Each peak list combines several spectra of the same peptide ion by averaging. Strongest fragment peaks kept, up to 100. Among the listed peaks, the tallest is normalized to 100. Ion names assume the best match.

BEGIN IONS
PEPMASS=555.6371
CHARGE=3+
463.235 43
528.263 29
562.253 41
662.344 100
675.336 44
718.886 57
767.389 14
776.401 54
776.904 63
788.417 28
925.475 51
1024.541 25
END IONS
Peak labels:
562.253 y5
675.336 y6
788.417 y7
925.475 y8
463.235 y8++
1024.541 y9
662.344 y12++
718.886 y13++
776.401 y14++
528.263 b5
767.389 y14-H2O++
776.904 y14++ isotope
Possible identities:
1) LDIGELVHILSDQGR (confidence 99%)
Monoisotopic mass: 1663.8893 Da | Explained intensity: 100%

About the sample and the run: Species: Zea mays. Peptide fragmentation: CID.